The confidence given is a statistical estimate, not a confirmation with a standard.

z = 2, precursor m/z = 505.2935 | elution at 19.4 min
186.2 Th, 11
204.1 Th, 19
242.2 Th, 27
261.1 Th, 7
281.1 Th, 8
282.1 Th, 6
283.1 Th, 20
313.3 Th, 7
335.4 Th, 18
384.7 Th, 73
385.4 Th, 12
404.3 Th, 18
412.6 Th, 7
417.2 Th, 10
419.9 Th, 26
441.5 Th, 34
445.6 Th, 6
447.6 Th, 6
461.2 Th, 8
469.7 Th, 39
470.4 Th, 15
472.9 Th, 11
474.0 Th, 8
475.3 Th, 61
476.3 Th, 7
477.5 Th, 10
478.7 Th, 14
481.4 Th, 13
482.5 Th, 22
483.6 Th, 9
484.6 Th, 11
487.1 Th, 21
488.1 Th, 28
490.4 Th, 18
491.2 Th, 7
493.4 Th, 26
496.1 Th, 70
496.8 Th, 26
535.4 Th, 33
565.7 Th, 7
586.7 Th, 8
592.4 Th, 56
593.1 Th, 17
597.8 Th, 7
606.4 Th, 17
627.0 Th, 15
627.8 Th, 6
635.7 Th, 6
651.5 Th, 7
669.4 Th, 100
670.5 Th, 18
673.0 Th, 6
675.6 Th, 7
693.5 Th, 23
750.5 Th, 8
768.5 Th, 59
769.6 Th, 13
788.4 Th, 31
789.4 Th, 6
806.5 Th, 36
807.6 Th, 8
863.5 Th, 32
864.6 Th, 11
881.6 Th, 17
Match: AGIVH[Carbamidomethyl]ASIGK
Match probability: 90%
Modifications: carbamidomethylation on H5
Elemental formula: C44H76N14O13
Monoisotopic mass: 1008.5716 Da
Cleavages seen: 9 of 9
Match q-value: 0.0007
Protein's organism: Staphylococcus aureus
Precursor neutral mass: 1008.572 Da
Fragment assignments:
ion	m/z
y2-18	186.2
y2	204.1
b3	242.2
a4	313.3
y6(2+)	335.4
y7(2+)	384.7
y4	404.3
y8(2+)	441.5
y9(2+)	469.7
y5	475.3
y5+i	476.3
p-18(2+)	496.1
b5	535.4
b6	606.4
y6-18	651.5
y6	669.4
y6+i	670.5
b7	693.5
y7	768.5
y7+i	769.6
b8	806.5
b8+i	807.6
b9	863.5
y8	881.6

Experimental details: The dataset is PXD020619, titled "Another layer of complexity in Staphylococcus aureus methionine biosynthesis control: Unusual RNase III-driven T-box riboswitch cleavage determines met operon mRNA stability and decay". This one is from Staphylococcus aureus subsp. aureus str. Newman. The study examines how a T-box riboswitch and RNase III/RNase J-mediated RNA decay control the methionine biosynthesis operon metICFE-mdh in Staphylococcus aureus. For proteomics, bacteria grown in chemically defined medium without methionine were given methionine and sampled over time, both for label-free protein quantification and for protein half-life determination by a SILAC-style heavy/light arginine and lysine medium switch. Digestion enzyme: trypsin. Frag. method: CID. Expect fragment mass errors of up to 0.5 m/z.